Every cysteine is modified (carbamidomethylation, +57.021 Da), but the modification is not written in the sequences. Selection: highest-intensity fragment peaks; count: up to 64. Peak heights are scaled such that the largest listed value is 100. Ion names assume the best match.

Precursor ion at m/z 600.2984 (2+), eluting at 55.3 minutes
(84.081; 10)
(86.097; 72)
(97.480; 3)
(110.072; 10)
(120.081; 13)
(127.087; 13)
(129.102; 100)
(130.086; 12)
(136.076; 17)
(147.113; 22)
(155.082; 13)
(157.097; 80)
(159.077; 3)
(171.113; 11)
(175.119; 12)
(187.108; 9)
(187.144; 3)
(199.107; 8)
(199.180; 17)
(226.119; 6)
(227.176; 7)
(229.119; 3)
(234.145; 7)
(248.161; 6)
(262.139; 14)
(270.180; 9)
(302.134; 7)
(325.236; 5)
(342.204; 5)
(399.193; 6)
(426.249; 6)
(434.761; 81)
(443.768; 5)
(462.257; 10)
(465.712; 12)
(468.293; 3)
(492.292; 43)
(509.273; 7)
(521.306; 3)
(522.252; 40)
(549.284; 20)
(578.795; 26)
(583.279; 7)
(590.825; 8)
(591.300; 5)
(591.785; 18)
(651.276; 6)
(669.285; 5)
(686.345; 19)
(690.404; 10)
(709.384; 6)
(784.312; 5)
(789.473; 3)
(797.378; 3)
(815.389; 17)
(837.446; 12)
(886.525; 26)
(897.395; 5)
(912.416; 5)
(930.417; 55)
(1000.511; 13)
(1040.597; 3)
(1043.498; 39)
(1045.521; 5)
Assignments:
  84.081 immonium K-NH3
  86.097 immonium L/I
  110.072 immonium H
  129.102 a1
  130.086 y1-NH3
  147.113 y1
  157.097 b1
  229.119 internal-LD
  262.139 y2
  270.180 b2
  399.193 y7-H2O(2+)
  462.257 y4
  465.712 y8(2+)
  522.252 y9(2+)
  591.785 precursor-NH3(2+)
  686.345 y6
  797.378 y7-H2O
  815.389 y7
  930.417 y8
  1043.498 y9
Best candidate: [+43.0058]-ILDESHSIDK
Probability: 0.98
Runners-up: none in contention
Modified residues: carbamylation on the N-terminus | Calculated monoisotopic mass: 1198.5830 Da | Bond coverage: 7 of 9 | Protein: Chromodomain-helicase-DNA-binding protein 8 (CHD8, Q9HCK8) | Residues: 729-738 | Species: Homo sapiens | Order not shown by the fragments: S5-H6, S7-I8

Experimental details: The sample comes from Homo sapiens. Recorded for this sample: strain: U2OS; treatment: untreated; time: 0 h; extract: His10-SUMO-2 conjugate purification (denaturing). Enzymatic digestion was performed using trypsin. Peptide fragmentation: HCD.